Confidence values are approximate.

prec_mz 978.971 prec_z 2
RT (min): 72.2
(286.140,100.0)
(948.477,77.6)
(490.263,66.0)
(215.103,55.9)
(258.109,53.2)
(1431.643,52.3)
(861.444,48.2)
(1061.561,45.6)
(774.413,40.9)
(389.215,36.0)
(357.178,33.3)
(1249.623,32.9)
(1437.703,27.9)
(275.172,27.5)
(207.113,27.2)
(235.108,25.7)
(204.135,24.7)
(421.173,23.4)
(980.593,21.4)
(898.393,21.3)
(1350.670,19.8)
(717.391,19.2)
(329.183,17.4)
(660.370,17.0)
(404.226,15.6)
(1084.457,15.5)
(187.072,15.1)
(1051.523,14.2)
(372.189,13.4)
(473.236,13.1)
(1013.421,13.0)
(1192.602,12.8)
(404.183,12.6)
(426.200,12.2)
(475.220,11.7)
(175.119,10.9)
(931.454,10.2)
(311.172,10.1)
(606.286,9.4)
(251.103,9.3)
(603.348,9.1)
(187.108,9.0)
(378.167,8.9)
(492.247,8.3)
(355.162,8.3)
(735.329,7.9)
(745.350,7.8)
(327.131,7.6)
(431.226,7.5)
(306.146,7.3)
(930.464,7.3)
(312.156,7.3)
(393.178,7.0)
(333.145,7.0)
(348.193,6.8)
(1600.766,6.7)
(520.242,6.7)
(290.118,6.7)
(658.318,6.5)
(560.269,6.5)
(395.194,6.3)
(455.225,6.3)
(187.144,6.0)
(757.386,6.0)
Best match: VDAAYSTGMLSSGGGITNAGK (secure)
Elemental formula: C81H133N23O31S; Monoisotopic mass: 1955.9259 Da; Share of listed intensity explained: 76%; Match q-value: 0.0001; Protein's organism: Fusobacterium nucleatum; Neutral mass: 1955.927 Da; Order not fixed by the main ion series: V1-D2, G20-K21
Explained peaks:
204.135  y2
275.172  y3
389.215  y4
490.263  y5
603.348  y6
660.370  y7
717.391  y8
774.413  y9
861.444  y10
431.226  y10++
948.477  y11
1061.561  y12
1192.602  y13
1249.623  y14
1350.670  y15
1437.703  y16
1600.766  y17
215.103  b2
286.140  b3
357.178  b4
520.242  b5
372.189  y4-NH3
473.236  y5-NH3
757.386  y9-NH3
930.464  y11-H2O
931.454  y11-NH3
187.108  a2
329.183  a4
492.247  a5
187.072  internal DA
207.113  internal AY-CO
235.108  internal AY
251.103  internal YS
258.109  internal DAA
290.118  internal TGM
306.146  internal AAY
393.178  internal AAYS
421.173  internal DAAY

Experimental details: The sample derives from Fusobacterium nucleatum subsp. nucleatum ATCC 23726. Recorded for this sample: strain: ATCC 23726; material: cells; genome: NZ_CP028109.1. The digesting enzyme was trypsin. Instrument = Orbitrap Fusion; fragmentation = HCD.